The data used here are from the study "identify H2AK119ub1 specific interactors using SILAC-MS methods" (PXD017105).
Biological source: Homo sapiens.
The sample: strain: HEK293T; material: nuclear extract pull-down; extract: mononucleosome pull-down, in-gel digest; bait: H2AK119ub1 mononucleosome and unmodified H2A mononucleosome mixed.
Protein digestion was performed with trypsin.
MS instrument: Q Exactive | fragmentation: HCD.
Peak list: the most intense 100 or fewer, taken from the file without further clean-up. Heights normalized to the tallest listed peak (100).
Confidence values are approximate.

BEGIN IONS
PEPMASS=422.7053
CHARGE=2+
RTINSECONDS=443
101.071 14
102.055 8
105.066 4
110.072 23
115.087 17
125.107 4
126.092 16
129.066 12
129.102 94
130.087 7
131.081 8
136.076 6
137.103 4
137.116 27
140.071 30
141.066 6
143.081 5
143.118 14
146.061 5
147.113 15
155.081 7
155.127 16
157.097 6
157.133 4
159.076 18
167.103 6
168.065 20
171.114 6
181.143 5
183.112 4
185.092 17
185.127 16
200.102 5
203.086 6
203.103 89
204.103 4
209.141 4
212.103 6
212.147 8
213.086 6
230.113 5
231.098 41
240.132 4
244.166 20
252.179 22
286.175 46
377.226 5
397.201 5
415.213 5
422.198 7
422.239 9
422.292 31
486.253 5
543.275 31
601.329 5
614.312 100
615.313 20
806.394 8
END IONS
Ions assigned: 185.127: y1 +R[Label:13C(6)15N(4)]; 286.175: y2 +T; 415.213: y3 +E; 486.253: y4 +A; 543.275: y5 +G; 614.312: y6 +A; 231.098: b2 +TE; 213.086: b2-18; 203.103: a2; 200.102: AGA internal; 102.055: imm(E); 615.313: y6 13C
Sequence: TEAGAETR[Label:13C(6)15N(4)] (secure, 99%)
Modifications: a heavy SILAC label on R8 | Elemental formula: C26[13C]6H55N7[15N]4O15 | Intensity explained: 40% | Backbone bonds with an ion: 6 of 7 | Protein: ATP-dependent RNA helicase DDX24 (DDX24, Q9GZR7) | Species: Homo sapiens | Precursor neutral mass: 843.396 Da | Order not shown by the fragments: T1-E2